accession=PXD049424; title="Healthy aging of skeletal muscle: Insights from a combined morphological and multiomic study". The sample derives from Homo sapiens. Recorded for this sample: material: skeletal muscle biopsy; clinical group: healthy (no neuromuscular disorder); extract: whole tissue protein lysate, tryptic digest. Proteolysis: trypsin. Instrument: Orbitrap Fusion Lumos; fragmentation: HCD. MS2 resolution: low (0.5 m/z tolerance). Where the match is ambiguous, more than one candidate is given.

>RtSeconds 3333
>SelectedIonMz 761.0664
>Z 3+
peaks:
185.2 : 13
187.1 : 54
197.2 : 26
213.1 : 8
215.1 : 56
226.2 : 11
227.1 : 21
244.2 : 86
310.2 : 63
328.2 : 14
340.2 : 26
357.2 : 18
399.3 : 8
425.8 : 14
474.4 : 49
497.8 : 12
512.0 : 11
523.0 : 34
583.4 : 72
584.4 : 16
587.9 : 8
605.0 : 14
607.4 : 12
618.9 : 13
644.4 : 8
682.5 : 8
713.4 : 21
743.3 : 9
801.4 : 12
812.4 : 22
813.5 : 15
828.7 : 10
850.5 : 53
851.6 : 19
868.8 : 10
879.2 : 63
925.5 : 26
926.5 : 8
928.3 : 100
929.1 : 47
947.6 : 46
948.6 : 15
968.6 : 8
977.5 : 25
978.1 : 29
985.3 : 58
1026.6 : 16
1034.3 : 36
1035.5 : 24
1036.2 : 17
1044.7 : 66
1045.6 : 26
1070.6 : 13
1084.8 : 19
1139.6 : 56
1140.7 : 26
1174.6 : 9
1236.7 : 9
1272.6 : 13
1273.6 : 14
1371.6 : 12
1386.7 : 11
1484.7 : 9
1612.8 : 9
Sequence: ITIVTQREES[+79.9663]PPPAVPEIPK
Assignment confidence: very strong
Modifications: phosphorylation on S10
Elemental formula: C99H166N25O34P
Calculated mass: 2280.1767 Da
Matched intensity: 76%
Bonds covered: 13 of 19
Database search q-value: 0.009
Protein: Titin (TTN, Q8WZ42)
Species: Homo sapiens
Neutral mass: 2280.177 Da
What each peak is:
244.2,y2
357.2,y3
583.4,y5
682.5,y6
850.5,y8
425.8,y8^2+
947.6,y9
474.4,y9^2+
1044.7,y10
523.0,y10^2+
928.3,y16^2+
977.5,y17^2+
1034.3,y18^2+
1084.8,y19^2+
215.1,b2
328.2,b3
812.4,b7
1070.6,b9
226.2,y2-H2O
227.1,y2-NH3
340.2,y3-NH3
1026.6,y10-H2O
828.7,y15-H3PO4^2+
879.2,y16-H3PO4^2+
968.6,y17-H2O^2+
985.3,y18-H3PO4^2+
197.2,b2-H2O
310.2,b3-H2O
1139.6,b10-H3PO4
1236.7,b11-H3PO4
618.9,b11-H3PO4^2+
187.1,a2
584.4,y5 iso1
851.6,y8 iso1
948.6,y9 iso1
1045.6,y10 iso1
1140.7,b10-H3PO4 iso1